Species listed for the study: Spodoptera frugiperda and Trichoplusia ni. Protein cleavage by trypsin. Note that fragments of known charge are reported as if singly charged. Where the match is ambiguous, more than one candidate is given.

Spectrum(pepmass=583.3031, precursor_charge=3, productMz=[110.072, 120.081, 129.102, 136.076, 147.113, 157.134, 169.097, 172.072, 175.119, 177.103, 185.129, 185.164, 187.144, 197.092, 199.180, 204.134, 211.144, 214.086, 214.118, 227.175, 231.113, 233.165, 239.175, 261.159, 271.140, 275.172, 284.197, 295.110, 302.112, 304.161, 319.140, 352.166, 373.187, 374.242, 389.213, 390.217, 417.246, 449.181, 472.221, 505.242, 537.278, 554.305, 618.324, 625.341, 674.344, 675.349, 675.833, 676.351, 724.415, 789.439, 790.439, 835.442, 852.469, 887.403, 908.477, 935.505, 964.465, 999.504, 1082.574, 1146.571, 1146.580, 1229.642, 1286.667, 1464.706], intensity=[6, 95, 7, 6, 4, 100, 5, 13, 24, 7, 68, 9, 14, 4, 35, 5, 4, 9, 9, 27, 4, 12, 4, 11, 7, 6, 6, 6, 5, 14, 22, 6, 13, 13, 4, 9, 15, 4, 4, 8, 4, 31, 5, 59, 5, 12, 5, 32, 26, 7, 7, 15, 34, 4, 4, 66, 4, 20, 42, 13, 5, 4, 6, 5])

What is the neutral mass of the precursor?
A neutral mass of 1746.887 Da follows from (m/z − 1.00728) × 3.

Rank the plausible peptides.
{"ALVNGFFM(+15.99)QVAHLER": "99%"}

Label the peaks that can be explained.
110.072 is H immonium, 120.081 is F immonium, 157.134 is a2+, 172.072 is int. NG, 175.119 is y1+, 185.129 is b2+, 214.118 is int. VN, 271.140 is int. VNG, 284.197 is b3+, 295.110 is int. FM(+15.99), 304.161 is y2+, 319.140 is int. NGF, 352.166 is int. GFF, 417.246 is y3+, 537.278 is y4-NH3+, 554.305 is y4+, 625.341 is y5+, 675.833 is y11++, 724.415 is y6+, 835.442 is y7-NH3+, 852.469 is y7+, 935.505 is y8-CH4SO+, 999.504 is y8+, 1082.574 is y9-CH4SO+, 1146.571 is y9+, 1229.642 is y10-CH4SO+, 1286.667 is y11-CH4SO+, 1464.706 is y12+

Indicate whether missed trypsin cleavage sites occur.
None present.

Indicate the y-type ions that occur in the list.
y1, y2, y3, y4, y5, y6, y7, y8, y9, y11 and y12.